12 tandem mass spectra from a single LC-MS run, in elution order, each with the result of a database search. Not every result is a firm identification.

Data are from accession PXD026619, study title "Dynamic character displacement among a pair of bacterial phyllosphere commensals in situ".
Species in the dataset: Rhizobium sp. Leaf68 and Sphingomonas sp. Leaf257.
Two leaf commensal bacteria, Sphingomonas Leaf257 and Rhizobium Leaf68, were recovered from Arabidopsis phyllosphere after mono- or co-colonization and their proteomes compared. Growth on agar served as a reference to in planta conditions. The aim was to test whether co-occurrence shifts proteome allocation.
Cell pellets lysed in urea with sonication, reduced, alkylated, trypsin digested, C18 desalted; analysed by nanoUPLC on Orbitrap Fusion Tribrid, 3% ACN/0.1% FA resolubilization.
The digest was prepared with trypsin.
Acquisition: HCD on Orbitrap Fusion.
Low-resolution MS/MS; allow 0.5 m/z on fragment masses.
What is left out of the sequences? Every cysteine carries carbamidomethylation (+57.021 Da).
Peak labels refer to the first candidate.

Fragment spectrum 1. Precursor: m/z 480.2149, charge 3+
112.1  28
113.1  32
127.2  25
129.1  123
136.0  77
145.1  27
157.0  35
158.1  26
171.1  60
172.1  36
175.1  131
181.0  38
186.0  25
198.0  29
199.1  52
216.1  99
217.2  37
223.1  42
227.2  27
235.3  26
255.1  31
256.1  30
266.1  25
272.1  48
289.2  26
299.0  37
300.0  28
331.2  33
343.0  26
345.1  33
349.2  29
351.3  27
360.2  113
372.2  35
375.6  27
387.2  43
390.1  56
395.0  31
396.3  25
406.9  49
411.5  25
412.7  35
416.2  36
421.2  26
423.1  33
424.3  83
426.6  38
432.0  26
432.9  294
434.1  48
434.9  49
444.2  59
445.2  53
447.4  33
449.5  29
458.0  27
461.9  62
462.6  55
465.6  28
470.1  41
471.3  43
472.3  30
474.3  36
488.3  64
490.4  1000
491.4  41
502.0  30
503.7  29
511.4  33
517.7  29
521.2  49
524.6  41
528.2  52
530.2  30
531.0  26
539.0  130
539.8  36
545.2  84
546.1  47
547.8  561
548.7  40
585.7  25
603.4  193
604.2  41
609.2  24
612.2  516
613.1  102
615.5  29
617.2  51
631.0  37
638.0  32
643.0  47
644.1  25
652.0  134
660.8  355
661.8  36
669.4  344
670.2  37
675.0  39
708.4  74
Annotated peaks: y8²⁺ at 490.4, y9²⁺ at 547.8, y10²⁺ at 612.2, y11²⁺ at 669.4, y7²⁺ at 432.9, y10-H2O²⁺ at 603.4, y1 at 175.1, y9-H2O²⁺ at 539.0, y3 at 360.2, b2 at 216.1, y5 at 545.2, y6 at 708.4, y4 at 488.3, y2 at 289.2
Call: TNEN[+0.9840]DRYGQANR
How sure: 0.90
Mass error: -0.3 ppm

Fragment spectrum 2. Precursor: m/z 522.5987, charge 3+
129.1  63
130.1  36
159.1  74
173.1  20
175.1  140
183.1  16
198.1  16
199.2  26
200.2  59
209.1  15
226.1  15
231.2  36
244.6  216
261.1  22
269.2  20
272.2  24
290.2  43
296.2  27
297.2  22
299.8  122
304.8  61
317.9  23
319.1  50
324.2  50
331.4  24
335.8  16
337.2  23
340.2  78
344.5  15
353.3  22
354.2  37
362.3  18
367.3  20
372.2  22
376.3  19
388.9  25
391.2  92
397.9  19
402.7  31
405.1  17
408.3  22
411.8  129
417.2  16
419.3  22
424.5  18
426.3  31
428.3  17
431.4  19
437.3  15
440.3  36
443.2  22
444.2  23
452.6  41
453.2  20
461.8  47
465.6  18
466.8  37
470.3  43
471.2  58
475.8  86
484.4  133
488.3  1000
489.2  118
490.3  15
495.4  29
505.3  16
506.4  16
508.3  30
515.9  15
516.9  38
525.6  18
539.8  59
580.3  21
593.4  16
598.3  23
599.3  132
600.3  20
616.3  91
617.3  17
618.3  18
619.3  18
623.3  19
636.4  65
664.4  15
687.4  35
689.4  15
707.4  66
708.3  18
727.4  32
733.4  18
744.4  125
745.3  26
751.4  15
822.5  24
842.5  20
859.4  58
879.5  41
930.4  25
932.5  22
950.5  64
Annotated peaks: y4 at 488.3, y4²⁺ at 244.6, y1 at 175.1, y5-NH3 at 599.3, b7²⁺ at 411.8, y7 at 744.4, y4 iso1 at 489.2, y3 at 391.2, y5 at 616.3, b9²⁺ at 475.8, Imm-W at 159.1, b6 at 707.4, b5 at 636.4, b9 at 950.5, b10²⁺ at 539.8, b2 at 200.2, y8 at 859.4, y4-NH3 at 471.2, y2 at 290.2, b8 at 879.5, b8²⁺ at 440.3, y7 iso1 at 745.3, y9 at 930.4, y2-H2O at 272.2, b7 at 822.5, y5-H2O at 598.3, b3 at 337.2, b9-H2O at 932.5, y5-NH3 iso1 at 600.3, b6 iso1 at 708.3, y5 iso1 at 617.3
Call: AKHWLAN[+0.9840]GAQPTDR
How sure: 0.99
Mass error: -0.2 ppm

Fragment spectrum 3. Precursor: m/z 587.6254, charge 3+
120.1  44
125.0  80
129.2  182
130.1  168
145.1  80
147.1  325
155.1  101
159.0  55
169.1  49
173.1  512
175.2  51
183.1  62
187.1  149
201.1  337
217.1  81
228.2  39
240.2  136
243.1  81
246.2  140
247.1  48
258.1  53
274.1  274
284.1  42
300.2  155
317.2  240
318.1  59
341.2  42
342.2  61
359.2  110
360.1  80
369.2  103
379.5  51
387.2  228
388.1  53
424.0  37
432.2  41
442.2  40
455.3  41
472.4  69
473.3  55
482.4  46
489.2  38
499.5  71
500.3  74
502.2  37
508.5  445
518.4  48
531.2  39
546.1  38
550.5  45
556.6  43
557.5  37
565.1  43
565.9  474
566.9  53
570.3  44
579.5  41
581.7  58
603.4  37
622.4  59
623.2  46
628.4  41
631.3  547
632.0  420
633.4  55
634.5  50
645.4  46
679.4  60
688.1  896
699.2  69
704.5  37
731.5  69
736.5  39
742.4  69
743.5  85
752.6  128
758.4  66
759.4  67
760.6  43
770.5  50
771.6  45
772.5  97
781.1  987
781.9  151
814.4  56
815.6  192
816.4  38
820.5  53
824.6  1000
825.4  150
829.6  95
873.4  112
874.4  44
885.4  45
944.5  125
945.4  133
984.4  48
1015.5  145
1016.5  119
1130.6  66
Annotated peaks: y16²⁺ at 824.6, y15²⁺ at 781.1, y13²⁺ at 688.1, b6 or y12²⁺ at 631.3, a2 at 173.1, y11²⁺ at 565.9, y10²⁺ at 508.5, b2 at 201.1, y1 at 147.1, y3 at 317.2, b4 at 387.2, y16-H2O²⁺ at 815.6, y1-H2O at 129.2, y3-NH3 at 300.2, y10 at 1015.5, y2 at 246.2, b3-H2O at 240.2, y14²⁺ at 752.6, y9 at 944.5, y10 iso1 at 1016.5, y8 at 873.4, a4 at 359.2, b4-H2O at 369.2, y14-H2O²⁺ at 743.5, b5 at 500.3, y7 at 759.4, b15²⁺ at 758.4, y11 at 1130.6, b2-H2O at 183.1, b3 at 258.1, b4 iso1 at 388.1, b10-H2O at 984.4, y6 at 645.4, y8 iso1 at 874.4, y4 at 432.2, y2-H2O at 228.2, y5 at 489.2
Call: LSGELMDAANNRGN[+0.9840]AVK
How sure: 0.98
Mass error: +1.2 ppm

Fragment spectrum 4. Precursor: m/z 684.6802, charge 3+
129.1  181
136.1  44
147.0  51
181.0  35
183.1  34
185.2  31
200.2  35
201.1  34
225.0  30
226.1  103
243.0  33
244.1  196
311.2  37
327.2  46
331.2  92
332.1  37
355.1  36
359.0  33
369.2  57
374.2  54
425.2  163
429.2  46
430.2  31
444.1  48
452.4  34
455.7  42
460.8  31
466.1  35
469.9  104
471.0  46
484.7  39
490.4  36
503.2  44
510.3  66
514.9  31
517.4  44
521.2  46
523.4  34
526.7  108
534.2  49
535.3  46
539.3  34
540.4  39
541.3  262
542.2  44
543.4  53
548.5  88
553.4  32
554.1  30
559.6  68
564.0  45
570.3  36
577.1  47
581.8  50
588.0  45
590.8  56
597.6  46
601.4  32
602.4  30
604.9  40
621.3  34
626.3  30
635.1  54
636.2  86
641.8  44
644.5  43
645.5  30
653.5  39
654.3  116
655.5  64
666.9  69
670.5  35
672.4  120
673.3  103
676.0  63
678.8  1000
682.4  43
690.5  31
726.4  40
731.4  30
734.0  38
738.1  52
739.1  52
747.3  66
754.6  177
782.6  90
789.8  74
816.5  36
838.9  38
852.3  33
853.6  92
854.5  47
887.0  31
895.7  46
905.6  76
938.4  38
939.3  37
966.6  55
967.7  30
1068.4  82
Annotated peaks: y5 at 541.3, y2 at 244.1, y1-H2O at 129.1, y13²⁺ at 754.6, y6 at 654.3, b2-NH3 or y2-H2O at 226.1, y3 at 331.2, y8 at 853.6, y7 at 782.6, y10²⁺ at 548.5, y6 iso1 at 655.5, y9 at 966.6, y1 at 147.0, y5 iso1 at 542.2, b2 at 243.0, y9 iso1 at 967.7
Call: QNTEAHCDELAKLPISPK with an M+1 precursor
How sure: 0.99

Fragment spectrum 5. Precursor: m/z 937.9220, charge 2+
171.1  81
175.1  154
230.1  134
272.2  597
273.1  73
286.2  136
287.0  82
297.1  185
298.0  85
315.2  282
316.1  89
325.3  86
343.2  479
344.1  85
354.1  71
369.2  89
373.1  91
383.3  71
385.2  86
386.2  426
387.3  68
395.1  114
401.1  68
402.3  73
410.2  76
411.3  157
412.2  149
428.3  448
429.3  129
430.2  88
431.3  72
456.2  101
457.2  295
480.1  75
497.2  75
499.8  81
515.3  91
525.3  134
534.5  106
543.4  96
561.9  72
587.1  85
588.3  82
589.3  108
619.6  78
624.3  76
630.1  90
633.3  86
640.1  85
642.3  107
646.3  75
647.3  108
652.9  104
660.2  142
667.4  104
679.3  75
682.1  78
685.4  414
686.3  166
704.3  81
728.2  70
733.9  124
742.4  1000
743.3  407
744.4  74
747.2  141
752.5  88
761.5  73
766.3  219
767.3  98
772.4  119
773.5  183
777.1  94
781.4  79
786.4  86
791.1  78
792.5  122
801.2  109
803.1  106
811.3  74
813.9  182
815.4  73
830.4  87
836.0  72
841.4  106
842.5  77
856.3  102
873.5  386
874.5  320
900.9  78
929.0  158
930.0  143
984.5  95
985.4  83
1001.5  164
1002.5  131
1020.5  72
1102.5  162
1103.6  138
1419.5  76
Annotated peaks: y7 at 742.4, y2 at 272.2, b4 at 343.2, a5 at 428.3, y3 at 386.2, y6 at 685.4, y7 iso1 at 743.3, y8 at 873.5, y4 at 457.2, a4 at 315.2, y6 iso1 at 686.3, y9 at 1001.5, y10 at 1102.5, precursor-H2O²⁺ at 929.0, y1 at 175.1, y10 iso1 at 1103.6, b3 at 286.2, b6-H2O at 525.3, y6-H2O at 667.4, b9-H2O or y8-NH3 at 856.3, b5 at 456.2, b6 at 543.4, b10-H2O or y9-NH3 at 984.5, a6 at 515.3, y3-NH3 at 369.2, b4-H2O at 325.3, y5 at 588.3, b2 at 171.1, y13 at 1419.5, y3 iso1 at 387.3
Call: IGDGLSN[+0.9840]DTQMGPMANPR
How sure: 0.90
Mass error: -0.2 ppm

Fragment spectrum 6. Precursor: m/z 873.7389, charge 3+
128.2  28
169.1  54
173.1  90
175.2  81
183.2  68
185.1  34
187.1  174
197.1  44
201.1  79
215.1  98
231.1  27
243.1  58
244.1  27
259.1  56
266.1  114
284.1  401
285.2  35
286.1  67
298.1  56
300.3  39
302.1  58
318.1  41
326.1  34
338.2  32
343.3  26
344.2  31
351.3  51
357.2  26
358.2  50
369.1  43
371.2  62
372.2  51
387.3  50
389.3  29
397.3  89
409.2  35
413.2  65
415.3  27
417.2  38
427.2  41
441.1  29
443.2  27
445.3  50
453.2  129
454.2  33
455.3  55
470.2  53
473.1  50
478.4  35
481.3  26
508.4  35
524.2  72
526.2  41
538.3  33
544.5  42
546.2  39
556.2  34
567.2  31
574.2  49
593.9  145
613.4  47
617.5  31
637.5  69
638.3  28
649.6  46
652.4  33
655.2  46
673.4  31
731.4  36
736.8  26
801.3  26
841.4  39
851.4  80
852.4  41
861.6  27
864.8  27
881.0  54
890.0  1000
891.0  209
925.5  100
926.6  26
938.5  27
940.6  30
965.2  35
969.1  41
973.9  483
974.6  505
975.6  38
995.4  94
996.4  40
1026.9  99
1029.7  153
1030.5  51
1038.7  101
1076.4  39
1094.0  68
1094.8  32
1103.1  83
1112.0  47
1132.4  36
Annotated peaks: no assignments
Call: none found

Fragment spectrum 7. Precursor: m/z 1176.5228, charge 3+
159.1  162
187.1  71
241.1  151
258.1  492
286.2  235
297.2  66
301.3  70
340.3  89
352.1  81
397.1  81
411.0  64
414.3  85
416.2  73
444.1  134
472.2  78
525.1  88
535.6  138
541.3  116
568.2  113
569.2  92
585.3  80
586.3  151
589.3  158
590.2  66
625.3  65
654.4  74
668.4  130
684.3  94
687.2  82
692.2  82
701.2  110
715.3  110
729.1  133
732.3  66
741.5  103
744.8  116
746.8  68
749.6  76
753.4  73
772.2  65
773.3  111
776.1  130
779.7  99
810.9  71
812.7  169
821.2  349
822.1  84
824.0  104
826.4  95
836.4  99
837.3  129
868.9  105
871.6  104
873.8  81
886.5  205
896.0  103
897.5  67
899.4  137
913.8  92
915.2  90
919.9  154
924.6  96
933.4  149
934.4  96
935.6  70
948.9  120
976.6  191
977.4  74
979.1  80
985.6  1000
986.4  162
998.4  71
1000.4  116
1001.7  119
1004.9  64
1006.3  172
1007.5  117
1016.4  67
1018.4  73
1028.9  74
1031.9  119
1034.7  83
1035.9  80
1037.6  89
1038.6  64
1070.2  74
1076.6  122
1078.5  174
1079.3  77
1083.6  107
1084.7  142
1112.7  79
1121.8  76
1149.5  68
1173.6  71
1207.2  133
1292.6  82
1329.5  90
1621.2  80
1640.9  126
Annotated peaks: y18²⁺ at 985.6, a2 at 258.1, y15²⁺ at 821.2, b2 at 286.2, y16²⁺ at 886.5, y19²⁺ at 1078.5, Imm-W at 159.1, y6 at 589.3, b5 at 586.3, y9 at 933.4, y21²⁺ at 1207.2, y15 at 1640.9, b5-H2O at 568.2, y13²⁺ at 715.3, b6 at 701.2, b8 at 871.6, y9 iso1 at 934.4, b6-NH3 at 684.3, y12 at 1292.6, y30²⁺ at 1621.2, y20-H2O²⁺ at 1149.5, y6 iso1 at 590.2, y17³⁺ at 625.3
Call: WVGNEDGIAGDPCWPTMPNHPYVQSEGNSGVR with an M+1 precursor
How sure: 0.90

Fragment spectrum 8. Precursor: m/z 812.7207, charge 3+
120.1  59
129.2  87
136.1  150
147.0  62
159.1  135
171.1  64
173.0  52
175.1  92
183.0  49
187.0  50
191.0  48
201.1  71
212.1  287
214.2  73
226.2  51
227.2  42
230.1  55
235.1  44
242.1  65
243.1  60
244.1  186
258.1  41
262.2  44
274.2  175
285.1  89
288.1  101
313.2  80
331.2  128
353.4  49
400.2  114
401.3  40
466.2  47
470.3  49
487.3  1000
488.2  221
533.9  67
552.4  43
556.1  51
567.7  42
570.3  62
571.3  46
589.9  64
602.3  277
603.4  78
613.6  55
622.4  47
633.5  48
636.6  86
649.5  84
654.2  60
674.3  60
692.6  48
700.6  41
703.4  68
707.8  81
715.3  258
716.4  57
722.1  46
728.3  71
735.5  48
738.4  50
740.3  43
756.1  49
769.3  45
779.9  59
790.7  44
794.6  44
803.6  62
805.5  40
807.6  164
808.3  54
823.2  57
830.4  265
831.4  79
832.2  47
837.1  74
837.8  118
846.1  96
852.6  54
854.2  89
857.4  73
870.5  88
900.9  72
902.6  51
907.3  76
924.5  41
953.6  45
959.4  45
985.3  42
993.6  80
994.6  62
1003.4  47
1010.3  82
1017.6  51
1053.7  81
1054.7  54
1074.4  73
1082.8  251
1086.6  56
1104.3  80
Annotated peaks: y4 at 487.3, b2-H2O at 212.1, y5 at 602.3, y7 at 830.4, y6 at 715.3, y4 iso1 at 488.2, y2-H2O or y4²⁺ at 244.1, Imm-Y at 136.1, b3 at 331.2, b4-H2O at 400.2, y14²⁺ at 846.1, y1 at 175.1, b12-H2O²⁺ at 649.5, y17²⁺ at 1010.3, y18²⁺ at 1053.7, y19²⁺ at 1104.3, y8 at 993.6, b3-H2O at 313.2, y7 iso1 at 831.4, y5 iso1 at 603.4, b7-H2O at 728.3, y8 iso1 at 994.6, Imm-F at 120.1, y6 iso1 at 716.4, b2 at 230.1, y15²⁺ at 902.6, y2 at 262.2, b4-H2O iso1 at 401.3
Call: [+43.0058]-SVTSNTIHFGLDQYDIDPQSR
How sure: 0.90
Mass error: +2.0 ppm

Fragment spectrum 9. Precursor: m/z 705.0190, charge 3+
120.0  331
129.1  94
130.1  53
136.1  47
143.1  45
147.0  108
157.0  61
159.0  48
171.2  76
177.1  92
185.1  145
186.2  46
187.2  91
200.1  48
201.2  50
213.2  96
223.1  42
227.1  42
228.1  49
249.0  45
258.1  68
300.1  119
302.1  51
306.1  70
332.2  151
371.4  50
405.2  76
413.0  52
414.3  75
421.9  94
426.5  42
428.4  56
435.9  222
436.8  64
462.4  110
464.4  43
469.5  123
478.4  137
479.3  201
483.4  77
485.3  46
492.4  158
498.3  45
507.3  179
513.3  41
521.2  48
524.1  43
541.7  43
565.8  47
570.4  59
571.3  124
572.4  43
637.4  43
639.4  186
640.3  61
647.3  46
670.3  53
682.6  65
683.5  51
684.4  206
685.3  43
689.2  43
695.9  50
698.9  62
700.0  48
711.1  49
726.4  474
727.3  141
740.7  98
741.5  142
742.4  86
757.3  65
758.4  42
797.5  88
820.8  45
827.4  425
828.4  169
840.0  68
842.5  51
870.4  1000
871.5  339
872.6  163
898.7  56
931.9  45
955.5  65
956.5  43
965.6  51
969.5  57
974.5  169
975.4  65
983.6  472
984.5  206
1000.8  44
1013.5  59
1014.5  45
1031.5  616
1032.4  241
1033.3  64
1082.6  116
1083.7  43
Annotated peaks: b8 at 870.4, y9 at 1031.5, y6 at 726.4, b9 at 983.6, y7 at 827.4, b8 iso1 at 871.5, Imm-F at 120.0, y9 iso1 at 1032.4, b8²⁺ at 435.9, b9 iso1 at 984.5, b6 at 684.4, y4 at 479.3, y5 at 639.4, y9-H2O²⁺ at 507.3, y8 at 974.5, y7 iso1 at 828.4, b9²⁺ at 492.4, y3 at 332.2, b7 at 741.5, y6 iso1 at 727.3, b5 at 571.3, b10 at 1082.6, y1 at 147.0, y1-H2O or y2-H2O²⁺ at 129.1, b7 iso1 at 742.4, y8 iso1 at 975.4, y5 iso1 at 640.3, b11²⁺ at 570.4, y10²⁺ at 565.8, b6 iso1 at 685.3, b5 iso1 at 572.4, b10 iso1 at 1083.7
Call: IRN[+0.9840]GELGELVGFTSCFGQK
How sure: 0.90
Mass error: +2.0 ppm

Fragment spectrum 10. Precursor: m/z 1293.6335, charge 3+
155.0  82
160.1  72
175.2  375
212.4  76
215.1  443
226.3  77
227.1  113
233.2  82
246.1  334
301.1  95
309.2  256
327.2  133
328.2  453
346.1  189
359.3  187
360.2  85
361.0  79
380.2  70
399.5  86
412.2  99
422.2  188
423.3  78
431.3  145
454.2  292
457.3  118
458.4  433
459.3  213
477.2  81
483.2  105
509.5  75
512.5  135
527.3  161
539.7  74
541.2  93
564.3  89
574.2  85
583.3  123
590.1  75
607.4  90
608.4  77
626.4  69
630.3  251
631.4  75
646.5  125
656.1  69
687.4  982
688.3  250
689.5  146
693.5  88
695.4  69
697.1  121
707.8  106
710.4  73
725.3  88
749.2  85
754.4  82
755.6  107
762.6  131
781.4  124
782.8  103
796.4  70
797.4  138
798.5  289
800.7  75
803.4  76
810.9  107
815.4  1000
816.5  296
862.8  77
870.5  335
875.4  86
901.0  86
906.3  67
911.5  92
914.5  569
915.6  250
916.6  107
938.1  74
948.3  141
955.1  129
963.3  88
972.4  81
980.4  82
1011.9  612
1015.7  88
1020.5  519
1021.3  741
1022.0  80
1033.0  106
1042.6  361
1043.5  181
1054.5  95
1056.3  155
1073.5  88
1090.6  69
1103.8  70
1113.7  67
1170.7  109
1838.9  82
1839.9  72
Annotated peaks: y8 at 815.4, y7 at 687.4, y9 at 914.5, y21²⁺ at 1020.5, b3-H2O at 328.2, b2-H2O at 215.1, y4 at 458.4, y1 at 175.2, y10 at 1042.6, y2 at 246.1, y8 iso1 at 816.5, y8-NH3 at 798.5, y6 at 630.3, y7 iso1 at 688.3, y9 iso1 at 915.6, b3 at 346.1, y3 at 359.3, y10 iso1 at 1043.5, y22²⁺ at 1056.3, a4 at 431.3, y8-H2O at 797.4, b14²⁺ at 762.6, y12 at 1170.7, y14²⁺ at 707.8, b5 at 574.2, b17 at 1838.9, b2 at 233.2, b7 at 803.4, y6 iso1 at 631.4, b17 iso1 at 1839.9, y23-H2O²⁺ at 1103.8, y11 at 1113.7
Call: MTLLDDNSGEAGRYMLAPGATLSVEDGAQVQGGDVLAR with an M+1 precursor
How sure: 0.95

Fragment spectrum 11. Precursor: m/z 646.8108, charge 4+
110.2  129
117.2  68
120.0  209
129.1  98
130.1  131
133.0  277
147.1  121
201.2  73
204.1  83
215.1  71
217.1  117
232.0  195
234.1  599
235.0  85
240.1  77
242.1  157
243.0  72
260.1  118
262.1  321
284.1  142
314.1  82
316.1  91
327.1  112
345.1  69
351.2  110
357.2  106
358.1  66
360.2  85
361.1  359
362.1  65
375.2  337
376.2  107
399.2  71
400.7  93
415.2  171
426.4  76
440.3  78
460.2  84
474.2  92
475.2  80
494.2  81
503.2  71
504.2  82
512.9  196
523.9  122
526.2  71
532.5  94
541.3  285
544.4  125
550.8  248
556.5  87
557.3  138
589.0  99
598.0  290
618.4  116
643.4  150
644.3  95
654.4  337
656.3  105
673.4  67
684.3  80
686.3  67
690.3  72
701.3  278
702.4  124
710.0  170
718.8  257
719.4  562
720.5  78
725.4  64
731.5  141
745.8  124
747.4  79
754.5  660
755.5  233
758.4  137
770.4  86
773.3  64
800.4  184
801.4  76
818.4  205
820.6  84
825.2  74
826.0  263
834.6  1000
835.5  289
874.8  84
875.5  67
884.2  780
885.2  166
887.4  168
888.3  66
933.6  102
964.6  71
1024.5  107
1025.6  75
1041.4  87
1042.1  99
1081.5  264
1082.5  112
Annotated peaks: no assignments
Call: no peptide assigned

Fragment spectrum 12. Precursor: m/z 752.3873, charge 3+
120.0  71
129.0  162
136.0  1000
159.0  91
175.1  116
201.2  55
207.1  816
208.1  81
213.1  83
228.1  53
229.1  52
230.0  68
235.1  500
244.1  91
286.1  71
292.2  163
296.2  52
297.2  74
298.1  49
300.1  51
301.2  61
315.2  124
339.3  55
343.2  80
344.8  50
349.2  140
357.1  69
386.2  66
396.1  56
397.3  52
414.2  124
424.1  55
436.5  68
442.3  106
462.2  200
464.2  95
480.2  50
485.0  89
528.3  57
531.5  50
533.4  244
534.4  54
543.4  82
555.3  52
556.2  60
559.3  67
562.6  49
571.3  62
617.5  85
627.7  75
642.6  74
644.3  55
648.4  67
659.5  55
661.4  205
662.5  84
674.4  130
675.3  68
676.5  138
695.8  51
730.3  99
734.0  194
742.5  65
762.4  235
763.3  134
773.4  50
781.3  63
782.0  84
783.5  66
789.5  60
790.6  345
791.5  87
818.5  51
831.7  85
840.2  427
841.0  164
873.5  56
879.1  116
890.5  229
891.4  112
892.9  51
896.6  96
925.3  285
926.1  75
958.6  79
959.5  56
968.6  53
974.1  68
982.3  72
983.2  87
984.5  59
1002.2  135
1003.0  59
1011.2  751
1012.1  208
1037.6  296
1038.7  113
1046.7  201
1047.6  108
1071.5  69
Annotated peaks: Imm-Y at 136.0, a2 at 207.1, y18²⁺ at 1011.2, b2 at 235.1, y14²⁺ at 840.2, y13²⁺ at 790.6, y9 at 1037.6, y16²⁺ at 925.3, y5 at 533.4, y7 at 762.4, y8 at 890.5, y6 at 661.4, y19²⁺ at 1046.7, y4 at 462.2, y12²⁺ at 734.0, b3 at 292.2, y3 at 349.2, y11²⁺ at 676.5, y18-H2O²⁺ at 1002.2, y7 iso1 at 763.3, b12-H2O²⁺ or y18³⁺ at 674.4, y1 or y3²⁺ at 175.1, y9 iso1 at 1038.7, y8 iso1 at 891.4, y15²⁺ at 896.6, b5 at 464.2, Imm-W at 159.0, y2-H2O at 244.1, y6 iso1 at 662.5, Imm-F at 120.0, b6-H2O at 559.3, b8 at 789.5, y8-NH3 at 873.5, y6-NH3 at 644.3, y5 iso1 at 534.4
Call: YAGN[+0.9840]GLVLDKWFQTQALSSR
How sure: 0.95
Mass error: +0.8 ppm